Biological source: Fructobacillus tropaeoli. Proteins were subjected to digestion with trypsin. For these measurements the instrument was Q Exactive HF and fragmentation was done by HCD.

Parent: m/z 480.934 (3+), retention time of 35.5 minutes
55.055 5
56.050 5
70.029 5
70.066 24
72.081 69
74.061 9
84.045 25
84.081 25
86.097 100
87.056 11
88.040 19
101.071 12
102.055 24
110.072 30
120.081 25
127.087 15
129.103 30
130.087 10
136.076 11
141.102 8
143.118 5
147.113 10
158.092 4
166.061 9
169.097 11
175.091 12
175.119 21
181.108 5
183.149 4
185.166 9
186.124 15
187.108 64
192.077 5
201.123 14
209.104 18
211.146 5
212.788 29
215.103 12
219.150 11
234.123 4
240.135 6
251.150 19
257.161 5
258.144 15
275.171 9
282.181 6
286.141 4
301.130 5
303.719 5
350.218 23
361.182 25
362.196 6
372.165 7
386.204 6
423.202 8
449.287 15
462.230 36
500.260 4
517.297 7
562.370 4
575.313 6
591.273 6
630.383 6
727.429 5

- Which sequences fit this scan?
  DVAHYKPLLEQK
Estimated confidence: 0.99

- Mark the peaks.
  {"Imm-L/I": 86.097, "Imm-V": 72.081, "a2": 187.108, "y1-H2O": 129.103, "Imm-H": 110.072, "Imm-K-NH3": 84.081, "Imm-E-H2O": 84.045, "Imm-P": 70.066, "Imm-E": 102.055, "a1": 88.040, "internal AH": 209.104, "a3": 258.144, "b2": 215.103, "Imm-Q": 101.071, "Imm-Y": 136.076, "y1-NH3": 130.087, "y1": 147.113, "y1(2+)": 74.061, "y2": 275.171, "b4": 423.202, "internal AHY": 372.165, "y4": 517.297, "y3-H2O": 386.204, "y5": 630.383, "y2-H2O": 257.161, "internal PL": 211.146, "y6": 727.429, "internal AH-CO": 181.108, "internal HY": 301.130, "b3": 286.141, "internal PL-CO": 183.149, "internal AHYK": 500.260}
Likely also present: IHVVLGNDETGER, 3+, precursor 480.25. Ions: y1 175.119, b2 251.150, b3 350.218, y3 361.182, b4 449.287, y4 462.230, b5 562.370, y5 591.273